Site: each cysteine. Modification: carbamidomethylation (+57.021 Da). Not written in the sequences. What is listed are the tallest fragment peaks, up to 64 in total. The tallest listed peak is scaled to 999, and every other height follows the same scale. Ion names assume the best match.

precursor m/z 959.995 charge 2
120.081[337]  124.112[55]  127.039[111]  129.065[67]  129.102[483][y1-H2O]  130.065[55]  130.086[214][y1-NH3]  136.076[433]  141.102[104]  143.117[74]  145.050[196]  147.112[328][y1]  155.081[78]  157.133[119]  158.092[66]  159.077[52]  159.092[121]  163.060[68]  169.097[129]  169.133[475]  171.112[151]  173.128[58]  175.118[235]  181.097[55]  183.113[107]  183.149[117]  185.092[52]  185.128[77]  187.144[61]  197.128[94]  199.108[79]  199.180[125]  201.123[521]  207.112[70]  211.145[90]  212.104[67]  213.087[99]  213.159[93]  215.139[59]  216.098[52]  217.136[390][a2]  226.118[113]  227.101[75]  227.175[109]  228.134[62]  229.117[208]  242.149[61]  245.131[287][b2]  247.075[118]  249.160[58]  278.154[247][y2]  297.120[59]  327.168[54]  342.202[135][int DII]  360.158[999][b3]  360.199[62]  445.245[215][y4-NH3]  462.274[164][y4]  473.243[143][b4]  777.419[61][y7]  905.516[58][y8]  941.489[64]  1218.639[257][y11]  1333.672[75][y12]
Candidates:
1) LMDIIDPTDKTVDALMK, medium, 70%
2) LMDILDPTDKTVDALMK, very low, 30%
The I/L forms fit the peaks equally well.
Observed mass: 1917.975 Da

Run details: Long-term metaproteomics, resolved with metagenomes, was combined with ex situ kinetic tests to study the ecophysiology of a nitrous oxide (N2O)-emitting wastewater treatment plant community across seasons. The aim was to find the environmental and operational triggers of nitrification imbalance that lead to N2O emissions. Runs are activated sludge biomass samples collected over time. The digesting enzyme was trypsin. MS/MS on Q Exactive Plus, fragmentation by HCD.